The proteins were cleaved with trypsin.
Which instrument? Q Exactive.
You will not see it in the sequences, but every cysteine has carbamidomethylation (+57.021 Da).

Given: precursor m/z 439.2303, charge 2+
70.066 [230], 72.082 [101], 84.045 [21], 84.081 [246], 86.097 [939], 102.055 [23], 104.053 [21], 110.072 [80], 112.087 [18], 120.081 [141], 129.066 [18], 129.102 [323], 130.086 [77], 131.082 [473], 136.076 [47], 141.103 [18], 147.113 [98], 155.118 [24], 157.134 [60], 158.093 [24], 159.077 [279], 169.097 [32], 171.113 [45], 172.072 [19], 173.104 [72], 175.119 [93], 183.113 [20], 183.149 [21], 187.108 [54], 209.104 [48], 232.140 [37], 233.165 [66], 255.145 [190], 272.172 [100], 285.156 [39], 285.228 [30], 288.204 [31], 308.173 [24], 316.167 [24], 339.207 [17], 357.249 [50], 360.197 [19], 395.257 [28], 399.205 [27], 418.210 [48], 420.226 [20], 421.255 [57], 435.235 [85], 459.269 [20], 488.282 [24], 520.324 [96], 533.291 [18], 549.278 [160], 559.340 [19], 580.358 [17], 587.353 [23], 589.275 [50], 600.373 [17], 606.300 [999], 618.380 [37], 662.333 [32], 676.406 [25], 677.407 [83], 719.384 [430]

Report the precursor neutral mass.
Subtract 1.00728 from the m/z and multiply the result by 2: 876.446 Da.

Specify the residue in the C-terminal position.
R, that is, arginine.

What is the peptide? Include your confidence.
SALGNYPR
Reliability: secure, 99%
Not ruled out: none close

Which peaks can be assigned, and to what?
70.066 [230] imm. P, 72.082 [101] unassigned, 84.045 [21] unassigned, 84.081 [246] unassigned, 86.097 [939] imm. L/I, 102.055 [23] unassigned, 104.053 [21] unassigned, 110.072 [80] unassigned, 112.087 [18] imm. R-NH3, 120.081 [141] unassigned, 129.066 [18] unassigned, 129.102 [323] unassigned, 130.086 [77] unassigned, 131.082 [473] a(2)+, 136.076 [47] imm. Y, 141.103 [18] unassigned, 147.113 [98] unassigned, 155.118 [24] unassigned, 157.134 [60] unassigned, 158.093 [24] y(1)-NH3+, 159.077 [279] b(2)+, 169.097 [32] unassigned, 171.113 [45] LG internal, 172.072 [19] GN internal, 173.104 [72] unassigned, 175.119 [93] y(1)+, 183.113 [20] unassigned, 183.149 [21] unassigned, 187.108 [54] unassigned, 209.104 [48] unassigned, 232.140 [37] unassigned, 233.165 [66] unassigned, 255.145 [190] y(2)-NH3+, 272.172 [100] y(2)+, 285.156 [39] LGN internal, 285.228 [30] unassigned, 288.204 [31] unassigned, 308.173 [24] unassigned, 316.167 [24] unassigned, 339.207 [17] unassigned, 357.249 [50] unassigned, 360.197 [19] y(6)++, 395.257 [28] unassigned, 399.205 [27] unassigned, 418.210 [48] y(3)-NH3+, 420.226 [20] unassigned, 421.255 [57] unassigned, 435.235 [85] y(3)+, 459.269 [20] unassigned, 488.282 [24] unassigned, 520.324 [96] unassigned, 533.291 [18] unassigned, 549.278 [160] y(4)+, 559.340 [19] unassigned, 580.358 [17] unassigned, 587.353 [23] unassigned, 589.275 [50] y(5)-NH3+, 600.373 [17] unassigned, 606.300 [999] unassigned, 618.380 [37] unassigned, 662.333 [32] unassigned, 676.406 [25] unassigned, 677.407 [83] unassigned, 719.384 [430] y(6)+

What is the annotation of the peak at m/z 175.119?
You are looking at y(1)+ at m/z 175.119, which corresponds to the last residue (R), charge 1+.